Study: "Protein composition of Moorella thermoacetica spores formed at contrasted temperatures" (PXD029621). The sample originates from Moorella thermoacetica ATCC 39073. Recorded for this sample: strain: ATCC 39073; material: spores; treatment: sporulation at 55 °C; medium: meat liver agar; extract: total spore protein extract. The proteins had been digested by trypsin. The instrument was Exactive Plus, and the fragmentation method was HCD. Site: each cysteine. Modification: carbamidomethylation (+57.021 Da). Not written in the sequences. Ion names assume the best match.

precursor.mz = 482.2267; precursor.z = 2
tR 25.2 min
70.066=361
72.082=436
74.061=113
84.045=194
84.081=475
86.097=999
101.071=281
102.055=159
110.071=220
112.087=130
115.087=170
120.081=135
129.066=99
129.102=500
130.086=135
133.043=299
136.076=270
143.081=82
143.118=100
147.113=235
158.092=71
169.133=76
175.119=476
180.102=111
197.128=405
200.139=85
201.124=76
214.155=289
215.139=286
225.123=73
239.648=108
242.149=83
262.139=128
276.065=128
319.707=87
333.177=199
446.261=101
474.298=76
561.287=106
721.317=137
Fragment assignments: y1 147.113, y2 262.139, y3 333.177, y4 446.261, y5 561.287, y6 721.317, y1-18 129.102, y1-17 130.086, b2-18 225.123, a1 102.055, a2 215.139, E-18 immonium 84.045, K-17 immonium 84.081, L/I immonium 86.097, C(cam) immonium 133.043
Candidate sequences:
  EICDIADK	99%
Modified residues: only the fixed ones
Monoisotopic mass: 962.4379 Da
Bond coverage: 6 of 7
Residues the ladder does not order: E1-I2